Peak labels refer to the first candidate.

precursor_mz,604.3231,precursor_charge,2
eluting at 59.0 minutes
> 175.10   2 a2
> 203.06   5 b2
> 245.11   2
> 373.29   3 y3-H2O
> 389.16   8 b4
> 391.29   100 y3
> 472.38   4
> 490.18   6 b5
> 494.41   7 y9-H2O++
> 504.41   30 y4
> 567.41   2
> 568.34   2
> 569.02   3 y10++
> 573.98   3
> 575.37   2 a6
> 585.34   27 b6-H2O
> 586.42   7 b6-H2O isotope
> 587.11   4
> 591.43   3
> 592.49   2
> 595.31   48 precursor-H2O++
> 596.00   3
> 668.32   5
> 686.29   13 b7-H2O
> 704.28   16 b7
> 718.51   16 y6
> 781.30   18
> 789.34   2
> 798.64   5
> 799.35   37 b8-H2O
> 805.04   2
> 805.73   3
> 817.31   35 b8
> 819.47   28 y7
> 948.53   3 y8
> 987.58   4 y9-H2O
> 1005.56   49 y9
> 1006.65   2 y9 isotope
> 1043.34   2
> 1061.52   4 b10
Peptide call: AMGETITIPFK
Match confidence: 99%
Not ruled out: none in contention
Modified residues: none
Mass error: -0.2 ppm
Share of listed intensity explained: 88%
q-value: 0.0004
Order taken from the database: I6-T7, P9-F10

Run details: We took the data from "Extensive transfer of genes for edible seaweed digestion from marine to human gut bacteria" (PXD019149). The analysed material came from Bacteroides thetaiotaomicron. Conditions of this sample: strain: 3731. Digestion protease: trypsin. Acquisition details: instrument LTQ Orbitrap Classic, fragmentation CID. Expect fragment mass errors of up to 0.5 m/z.